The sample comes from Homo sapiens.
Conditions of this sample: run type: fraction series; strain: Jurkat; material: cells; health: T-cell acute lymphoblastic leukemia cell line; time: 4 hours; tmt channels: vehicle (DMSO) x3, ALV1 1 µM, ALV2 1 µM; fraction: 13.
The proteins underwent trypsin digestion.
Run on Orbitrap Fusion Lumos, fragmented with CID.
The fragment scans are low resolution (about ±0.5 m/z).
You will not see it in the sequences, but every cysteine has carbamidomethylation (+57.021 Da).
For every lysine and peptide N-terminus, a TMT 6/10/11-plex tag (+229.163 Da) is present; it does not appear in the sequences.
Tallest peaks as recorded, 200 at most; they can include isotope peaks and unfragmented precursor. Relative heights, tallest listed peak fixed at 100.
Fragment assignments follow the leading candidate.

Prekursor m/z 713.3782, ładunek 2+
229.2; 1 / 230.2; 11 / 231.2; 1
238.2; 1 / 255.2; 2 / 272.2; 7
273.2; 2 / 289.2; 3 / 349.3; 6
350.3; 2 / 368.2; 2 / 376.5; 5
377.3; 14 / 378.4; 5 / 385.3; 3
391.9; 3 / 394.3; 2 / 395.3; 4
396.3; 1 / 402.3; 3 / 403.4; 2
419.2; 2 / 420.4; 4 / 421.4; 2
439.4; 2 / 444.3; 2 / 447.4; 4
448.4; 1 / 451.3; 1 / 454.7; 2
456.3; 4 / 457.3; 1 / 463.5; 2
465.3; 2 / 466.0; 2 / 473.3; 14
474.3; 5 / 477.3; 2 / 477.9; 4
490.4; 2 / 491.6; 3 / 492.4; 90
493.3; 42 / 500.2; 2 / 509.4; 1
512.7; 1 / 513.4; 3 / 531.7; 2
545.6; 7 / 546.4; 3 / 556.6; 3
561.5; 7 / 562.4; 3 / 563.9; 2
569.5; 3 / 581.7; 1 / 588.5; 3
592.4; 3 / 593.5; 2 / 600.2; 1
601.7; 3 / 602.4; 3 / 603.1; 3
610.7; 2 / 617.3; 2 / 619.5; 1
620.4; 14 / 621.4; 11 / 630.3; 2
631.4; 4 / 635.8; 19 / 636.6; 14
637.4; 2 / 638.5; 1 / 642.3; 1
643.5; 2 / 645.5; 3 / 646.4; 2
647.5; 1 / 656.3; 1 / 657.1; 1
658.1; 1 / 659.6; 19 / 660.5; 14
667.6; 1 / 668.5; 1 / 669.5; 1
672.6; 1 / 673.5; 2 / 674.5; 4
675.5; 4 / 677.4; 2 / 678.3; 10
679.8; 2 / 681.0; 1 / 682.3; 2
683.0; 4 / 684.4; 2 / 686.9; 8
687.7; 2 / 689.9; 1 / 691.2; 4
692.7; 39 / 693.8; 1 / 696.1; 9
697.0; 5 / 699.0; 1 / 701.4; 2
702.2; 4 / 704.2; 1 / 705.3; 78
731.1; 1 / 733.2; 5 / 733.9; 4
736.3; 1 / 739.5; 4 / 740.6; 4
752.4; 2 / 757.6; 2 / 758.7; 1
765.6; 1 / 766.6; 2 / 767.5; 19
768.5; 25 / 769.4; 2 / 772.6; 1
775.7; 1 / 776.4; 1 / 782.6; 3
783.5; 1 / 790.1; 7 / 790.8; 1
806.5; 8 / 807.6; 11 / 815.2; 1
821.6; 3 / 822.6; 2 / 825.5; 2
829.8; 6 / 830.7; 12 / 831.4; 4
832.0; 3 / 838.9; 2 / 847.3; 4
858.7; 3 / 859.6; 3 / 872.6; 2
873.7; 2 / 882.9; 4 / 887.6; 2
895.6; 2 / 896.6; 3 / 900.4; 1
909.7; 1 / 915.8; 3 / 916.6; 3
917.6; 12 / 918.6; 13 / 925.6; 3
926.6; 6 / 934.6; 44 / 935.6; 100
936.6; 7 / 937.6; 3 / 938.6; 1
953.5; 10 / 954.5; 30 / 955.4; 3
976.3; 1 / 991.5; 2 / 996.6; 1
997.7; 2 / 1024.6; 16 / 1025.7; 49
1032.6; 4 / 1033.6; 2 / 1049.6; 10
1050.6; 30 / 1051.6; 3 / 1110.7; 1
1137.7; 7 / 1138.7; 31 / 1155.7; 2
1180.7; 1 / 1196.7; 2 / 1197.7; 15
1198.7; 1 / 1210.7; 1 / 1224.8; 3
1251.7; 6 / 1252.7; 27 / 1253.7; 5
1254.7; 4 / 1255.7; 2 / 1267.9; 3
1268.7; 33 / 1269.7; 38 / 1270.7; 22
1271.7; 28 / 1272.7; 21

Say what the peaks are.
[(272.2, "y2-NH3+"), (289.2, "y2+"), (349.3, "a1+"), (377.3, "b1+"), (378.4, "b1+ 13C"), (402.3, "y3+"), (473.3, "y4+"), (492.4, "b2+"), (592.4, "a3+"), (602.4, "b3-H2O+"), (620.4, "b3+"), (659.6, "y5+"), (705.3, "precursor-NH3++"), (767.5, "b4+"), (806.5, "y6+"), (917.6, "y7-NH3+"), (934.6, "y7+"), (935.6, "b5-H2O+"), (953.5, "b5+"), (1024.6, "b6+"), (1032.6, "y8-NH3+"), (1033.6, "y8-NH3+ 13C"), (1049.6, "y8+"), (1137.7, "b7+"), (1251.7, "b8+")]

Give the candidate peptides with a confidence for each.
FDQFWAINR, 0.99